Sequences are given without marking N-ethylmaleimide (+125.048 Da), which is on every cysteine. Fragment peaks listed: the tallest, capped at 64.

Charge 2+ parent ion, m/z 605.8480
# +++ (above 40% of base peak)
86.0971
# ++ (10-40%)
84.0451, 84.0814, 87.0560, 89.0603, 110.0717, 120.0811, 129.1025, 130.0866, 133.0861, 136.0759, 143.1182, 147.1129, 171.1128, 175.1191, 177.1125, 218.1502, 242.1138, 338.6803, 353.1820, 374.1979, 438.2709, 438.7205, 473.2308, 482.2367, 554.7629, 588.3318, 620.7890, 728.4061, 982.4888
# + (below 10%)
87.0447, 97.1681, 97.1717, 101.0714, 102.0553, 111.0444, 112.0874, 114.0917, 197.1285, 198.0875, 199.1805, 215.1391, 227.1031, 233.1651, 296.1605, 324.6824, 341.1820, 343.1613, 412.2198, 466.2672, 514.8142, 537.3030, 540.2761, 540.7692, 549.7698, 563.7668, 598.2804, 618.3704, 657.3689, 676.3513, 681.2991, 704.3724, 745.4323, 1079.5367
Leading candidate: (pyro)-QALGIALETRR
Probability: 0.99
Alternative assignments: n/a
Cleavages seen: 6 of 10
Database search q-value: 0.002
Protein: 26S proteasome non-ATPase regulatory subunit 1 (Rpn2, Q9V3P6)
Organism: Drosophila melanogaster
Stretches of unproven order: Q1-A2, L7-R10
Peak annotations:
mz,ion
175.1191,y1
745.4323,y6
514.8142,y9^2
296.1605,b3
353.1820,b4
466.2672,b5
537.3030,b6
657.3689,y5-NH3
728.4061,y6-NH3
84.0451,a1
438.2709,a5
86.0971,imm(L/I)
101.0714,imm(Q)
102.0553,imm(E)
112.0874,imm(R-NH3)

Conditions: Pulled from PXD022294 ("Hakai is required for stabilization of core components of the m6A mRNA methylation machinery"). organism=Drosophila melanogaster. Experimental condition: strain: S2R+; material: cells; genotype: control knockdown (lacZ dsRNA). Protein cleavage by trypsin. Fragmentation by HCD; spectra measured on Q Exactive Plus.